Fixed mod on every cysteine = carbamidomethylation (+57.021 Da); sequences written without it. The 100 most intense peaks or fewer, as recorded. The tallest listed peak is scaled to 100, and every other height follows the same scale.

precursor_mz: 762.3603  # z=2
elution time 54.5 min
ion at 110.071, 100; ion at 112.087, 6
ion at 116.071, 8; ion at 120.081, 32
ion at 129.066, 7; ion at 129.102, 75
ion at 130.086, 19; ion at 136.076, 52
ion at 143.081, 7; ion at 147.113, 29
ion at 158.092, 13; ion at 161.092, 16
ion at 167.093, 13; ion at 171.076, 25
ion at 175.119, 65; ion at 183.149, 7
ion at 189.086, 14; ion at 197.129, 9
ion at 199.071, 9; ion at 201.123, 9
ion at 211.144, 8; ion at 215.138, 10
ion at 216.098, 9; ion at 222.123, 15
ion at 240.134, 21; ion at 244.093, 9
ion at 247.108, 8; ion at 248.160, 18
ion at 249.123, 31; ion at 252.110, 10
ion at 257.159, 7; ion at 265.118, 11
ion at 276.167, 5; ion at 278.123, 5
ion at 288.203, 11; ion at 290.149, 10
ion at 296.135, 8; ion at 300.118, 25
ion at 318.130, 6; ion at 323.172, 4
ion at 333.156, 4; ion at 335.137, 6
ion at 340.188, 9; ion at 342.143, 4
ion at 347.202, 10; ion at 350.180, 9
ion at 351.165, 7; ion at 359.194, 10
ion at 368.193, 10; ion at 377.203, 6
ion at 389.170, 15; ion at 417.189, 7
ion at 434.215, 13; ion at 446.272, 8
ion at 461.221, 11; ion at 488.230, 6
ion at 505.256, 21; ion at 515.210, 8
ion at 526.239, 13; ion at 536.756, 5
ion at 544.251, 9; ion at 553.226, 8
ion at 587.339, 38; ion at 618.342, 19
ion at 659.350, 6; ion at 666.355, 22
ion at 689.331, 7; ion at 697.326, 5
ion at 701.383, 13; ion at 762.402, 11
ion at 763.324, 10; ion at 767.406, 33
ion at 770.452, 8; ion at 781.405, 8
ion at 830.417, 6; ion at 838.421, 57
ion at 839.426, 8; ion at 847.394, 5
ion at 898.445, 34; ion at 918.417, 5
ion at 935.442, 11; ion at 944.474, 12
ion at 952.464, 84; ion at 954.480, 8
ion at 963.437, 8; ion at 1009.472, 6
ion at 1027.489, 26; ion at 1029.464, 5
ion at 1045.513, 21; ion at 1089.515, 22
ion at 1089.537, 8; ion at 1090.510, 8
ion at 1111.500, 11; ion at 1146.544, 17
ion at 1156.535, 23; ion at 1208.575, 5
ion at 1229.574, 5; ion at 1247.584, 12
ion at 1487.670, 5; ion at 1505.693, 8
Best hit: (-17.03)-QKQEEMTGYVATR, high
PTMs: cyclisation to pyroglutamate on the N-terminus
Formula: C64H102N18O23S
Precursor error: -1.7 ppm
Matched intensity: 24%
Cleavages seen: 10 of 12
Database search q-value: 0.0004
Residues the ladder does not order: Q1-K2, G8-Y9
Fragment annotation: 112.087 = immonium R-NH3 | 136.076 = immonium Y | 158.092 = y1-NH3 | 175.119 = y1 | 222.123 = b2-H2O | 240.134 = b2 | 276.167 = y2 | 347.202 = y3 | 350.180 = b3-H2O | 351.165 = b3-NH3 | 368.193 = b3 | 446.272 = y4 | 666.355 = y6 | 767.406 = y7 | 898.445 = y8 | 1009.472 = y9-H2O | 1027.489 = y9 | 1156.535 = y10

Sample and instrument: The sample analysed here came from Schistosoma mansoni. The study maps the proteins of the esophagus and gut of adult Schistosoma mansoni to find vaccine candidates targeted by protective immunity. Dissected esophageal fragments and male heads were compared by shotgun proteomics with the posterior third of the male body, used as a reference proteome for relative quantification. Protein digestion was performed with trypsin.